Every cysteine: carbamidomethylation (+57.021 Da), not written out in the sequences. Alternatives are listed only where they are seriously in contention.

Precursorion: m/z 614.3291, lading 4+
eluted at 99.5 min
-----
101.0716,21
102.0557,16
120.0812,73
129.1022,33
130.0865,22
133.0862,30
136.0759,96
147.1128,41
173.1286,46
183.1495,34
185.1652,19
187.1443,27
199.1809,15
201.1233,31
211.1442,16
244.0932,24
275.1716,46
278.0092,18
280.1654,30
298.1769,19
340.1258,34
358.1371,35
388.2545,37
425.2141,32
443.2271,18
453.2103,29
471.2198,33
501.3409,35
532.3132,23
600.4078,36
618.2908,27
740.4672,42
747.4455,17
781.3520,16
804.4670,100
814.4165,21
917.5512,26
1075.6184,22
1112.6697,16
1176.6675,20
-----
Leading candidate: ENNIFYSPISITSALGM(+15.99)VLLGAK (confidence 99%)
Chemical formula: C111H180N26O34S
Calculated monoisotopic mass: 2453.2876 Da
Cleavages seen: 15 of 22
Neutral mass: 2453.287 Da
Annotation: 147.11 -> y1, 275.17 -> y3, 388.25 -> y4, 501.34 -> y5, 600.41 -> y6, 747.45 -> y7, 804.47 -> y8, 917.55 -> y9, 1075.62 -> y11, 1176.67 -> y12, 244.09 -> b2, 358.14 -> b3, 471.22 -> b4, 618.29 -> b5, 781.35 -> b6, 129.10 -> y1-H2O, 130.09 -> y1-NH3, 201.12 -> y2-NH3, 740.47 -> y8-CH4SO, 1112.67 -> y12-CH4SO, 340.13 -> b3-H2O, 453.21 -> b4-H2O, 102.06 -> a1, 443.23 -> a4, 183.15 -> internal PI-CO, 211.14 -> internal PI, 280.17 -> internal SPI-H2O, 298.18 -> internal SPI, 120.08 -> imm. F, 136.08 -> imm. Y

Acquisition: The sample was sourced from Homo sapiens. Experimental condition: material: saliva; clinical group: healthy; fraction: 5. Proteins were cut into peptides with trypsin. MS/MS fragmentation: HCD.